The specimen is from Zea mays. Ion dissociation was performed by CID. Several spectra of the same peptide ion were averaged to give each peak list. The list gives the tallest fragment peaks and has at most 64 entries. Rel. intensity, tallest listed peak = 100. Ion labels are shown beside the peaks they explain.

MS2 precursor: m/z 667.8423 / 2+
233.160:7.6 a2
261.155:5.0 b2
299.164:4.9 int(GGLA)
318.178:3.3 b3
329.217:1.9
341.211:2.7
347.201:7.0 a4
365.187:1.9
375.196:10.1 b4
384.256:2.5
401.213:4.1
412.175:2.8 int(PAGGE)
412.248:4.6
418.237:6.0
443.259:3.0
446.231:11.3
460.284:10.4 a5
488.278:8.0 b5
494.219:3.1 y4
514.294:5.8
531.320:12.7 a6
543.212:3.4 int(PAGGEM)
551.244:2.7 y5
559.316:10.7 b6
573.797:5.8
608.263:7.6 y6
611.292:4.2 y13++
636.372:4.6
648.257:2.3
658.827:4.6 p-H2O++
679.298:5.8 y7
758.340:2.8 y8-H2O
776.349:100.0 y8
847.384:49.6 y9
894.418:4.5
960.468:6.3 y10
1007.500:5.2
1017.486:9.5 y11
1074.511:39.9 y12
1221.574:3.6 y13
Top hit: LFGGLAPAGGEMSK (confidence 99%)
Modified residues: none
Molecular formula: C59H95N15O18S
Calculated mass: 1333.6700 Da
Backbone bonds with an ion: 10 of 13
Stretches of unproven order: E11-K14